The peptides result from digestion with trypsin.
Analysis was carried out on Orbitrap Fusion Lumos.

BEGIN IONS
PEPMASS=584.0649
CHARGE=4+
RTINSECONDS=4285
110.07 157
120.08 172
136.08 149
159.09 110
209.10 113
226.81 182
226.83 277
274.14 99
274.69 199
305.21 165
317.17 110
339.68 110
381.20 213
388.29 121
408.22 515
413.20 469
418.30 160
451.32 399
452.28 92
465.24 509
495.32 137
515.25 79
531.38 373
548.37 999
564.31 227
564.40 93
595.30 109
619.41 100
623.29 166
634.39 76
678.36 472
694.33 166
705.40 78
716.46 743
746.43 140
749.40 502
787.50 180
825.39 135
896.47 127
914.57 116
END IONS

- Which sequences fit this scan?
  (tmtpro)-C(cam)VNM(ox)VADLWHAPAPK(tmtpro) (99%)

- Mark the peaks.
  110.07 = imm. H, 159.09 = imm. W, 209.10 = internal HA, 274.69 = y2++, 305.21 = whole tag, 451.32 = y1, 465.24 = b1, 548.37 = y2, 564.31 = b2, 619.41 = y3, 678.36 = b3, 705.40 = y10++, 716.46 = y4, 787.50 = y5, 825.39 = b4

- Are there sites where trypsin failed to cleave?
  The peptide contains none.